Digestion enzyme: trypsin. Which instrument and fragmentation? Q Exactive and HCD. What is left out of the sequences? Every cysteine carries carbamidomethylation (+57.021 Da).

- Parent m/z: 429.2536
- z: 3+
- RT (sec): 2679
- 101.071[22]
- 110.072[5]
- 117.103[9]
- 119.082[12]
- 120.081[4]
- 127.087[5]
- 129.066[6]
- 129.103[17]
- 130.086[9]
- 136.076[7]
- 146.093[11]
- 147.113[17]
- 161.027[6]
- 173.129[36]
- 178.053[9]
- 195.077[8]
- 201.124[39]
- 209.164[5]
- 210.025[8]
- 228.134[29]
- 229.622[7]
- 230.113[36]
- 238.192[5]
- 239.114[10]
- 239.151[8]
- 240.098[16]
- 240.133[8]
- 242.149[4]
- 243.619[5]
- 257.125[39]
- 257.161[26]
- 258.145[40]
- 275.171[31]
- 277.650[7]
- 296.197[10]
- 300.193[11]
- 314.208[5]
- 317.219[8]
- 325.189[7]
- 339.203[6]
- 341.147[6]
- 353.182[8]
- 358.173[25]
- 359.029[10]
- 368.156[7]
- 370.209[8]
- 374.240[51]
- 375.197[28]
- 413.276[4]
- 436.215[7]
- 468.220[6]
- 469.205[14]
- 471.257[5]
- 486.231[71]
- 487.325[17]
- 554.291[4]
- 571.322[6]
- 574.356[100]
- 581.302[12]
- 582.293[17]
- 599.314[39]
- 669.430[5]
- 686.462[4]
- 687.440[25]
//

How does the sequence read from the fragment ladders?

Precursor neutral mass is 1284.739 Da (m/z 429.2536, charge state 3+).

The y ladder begins at 19.018 (water plus a proton) and is read from the C-terminus:
y1 147.113: +128.095 = K
y2 275.171: +128.058 = Q
y3 374.240: +99.069 = V
y4 487.325: +113.085 = L/I
y5 574.356: +87.031 = S
y6 687.440: +113.084 = L/I
Subtracting the last y ion from MH+: 598.31 = a gap of unknown composition

The b series goes from the N-terminus, and its starting value is a proton (1.007):
b2 230.113: +229.106 = possibly Q + T (order not shown)
b3 358.173: +128.060 = Q
b4 486.231: +128.058 = Q
b5 599.314: +113.083 = L/I

Putting the steps together: [229.106]QQLLSLVQK. This is not a full sequence. Read L as L or I.

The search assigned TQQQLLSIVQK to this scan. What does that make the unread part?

229.106 Da is TQ, whose residues add up to 229.106.
The peptide's calculated mass is 1284.740 Da.

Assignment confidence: secure, 99%
Matched peaks: y1 = 147.113 | y2 = 275.171 | y3 = 374.240 | y4 = 487.325 | y5 = 574.356 | y6 = 687.440 | b2 = 230.113 | b3 = 358.173 | b4 = 486.231 | b5 = 599.314 | y1-H2O = 129.103 | y1-NH3 = 130.086 | y2-H2O = 257.161 | y2-NH3 = 258.145 | y6-H2O = 669.430 | b3-NH3 = 341.147 | b4-H2O = 468.220 | b4-NH3 = 469.205 | b5-H2O = 581.302 | b5-NH3 = 582.293 | a5 = 571.322 | LS-CO internal = 173.129 | LS internal = 201.124 | VQ internal = 228.134 | QL internal = 242.149 | QQ internal = 257.125 | LLS-H2O internal = 296.197 | SIV internal = 300.193 | LLS internal = 314.208 | QQL internal = 370.209 | LSIV internal = 413.276 | imm Q = 101.071